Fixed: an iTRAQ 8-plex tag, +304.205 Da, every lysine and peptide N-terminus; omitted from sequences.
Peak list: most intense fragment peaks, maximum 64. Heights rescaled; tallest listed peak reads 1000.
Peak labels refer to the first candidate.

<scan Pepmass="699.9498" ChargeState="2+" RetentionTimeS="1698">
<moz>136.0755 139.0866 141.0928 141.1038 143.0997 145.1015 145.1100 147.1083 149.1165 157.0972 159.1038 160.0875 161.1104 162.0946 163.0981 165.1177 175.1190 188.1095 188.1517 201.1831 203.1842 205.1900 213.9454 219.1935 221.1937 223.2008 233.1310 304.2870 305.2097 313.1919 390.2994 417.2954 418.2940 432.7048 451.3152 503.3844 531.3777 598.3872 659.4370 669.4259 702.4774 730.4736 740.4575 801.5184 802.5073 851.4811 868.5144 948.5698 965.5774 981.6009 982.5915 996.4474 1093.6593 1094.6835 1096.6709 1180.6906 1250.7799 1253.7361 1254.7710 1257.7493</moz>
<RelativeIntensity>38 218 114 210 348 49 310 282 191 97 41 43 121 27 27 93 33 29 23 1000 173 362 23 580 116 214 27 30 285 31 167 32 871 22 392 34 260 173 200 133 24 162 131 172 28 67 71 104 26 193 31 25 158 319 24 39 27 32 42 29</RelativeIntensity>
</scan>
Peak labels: 451.3152 = y1; 598.3872 = y2; 669.4259 = y3; 740.4575 = y4; 868.5144 = y5; 981.6009 = y6; 418.2940 = b1; 531.3777 = b2; 659.4370 = b3; 730.4736 = b4; 801.5184 = b5; 948.5698 = b6; 851.4811 = y5-NH3; 390.2994 = a1; 503.3844 = a2; 702.4774 = a4; 305.2097 = cleaved tag
Rank 1: LLQAAFK - 0.99
Calculated mass: 1397.8856 Da
Matched intensity: 38%
Bond coverage: 6 of 6
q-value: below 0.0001
Measured neutral mass: 1397.885 Da

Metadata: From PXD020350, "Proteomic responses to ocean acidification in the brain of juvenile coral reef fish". The sample was sourced from Acanthochromis polyacanthus. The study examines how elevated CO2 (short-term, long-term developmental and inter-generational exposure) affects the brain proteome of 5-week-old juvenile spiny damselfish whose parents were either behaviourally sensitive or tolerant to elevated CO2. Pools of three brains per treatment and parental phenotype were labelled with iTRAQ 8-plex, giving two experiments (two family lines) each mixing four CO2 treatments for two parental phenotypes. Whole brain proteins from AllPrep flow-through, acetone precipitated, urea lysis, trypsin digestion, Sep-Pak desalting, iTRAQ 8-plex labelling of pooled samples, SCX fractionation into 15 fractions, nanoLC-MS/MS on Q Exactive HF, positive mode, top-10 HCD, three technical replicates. Recorded for this sample: material: whole brain; time: juvenile, 5 weeks old; extract: protein, tryptic peptides, SCX fractionated; mixed channels: control and elevated CO2 (short-term, long-term, inter-generational) for sensitive and tolerant parental phenotypes. Digestion of the proteins employed trypsin. MS used: Q Exactive HF.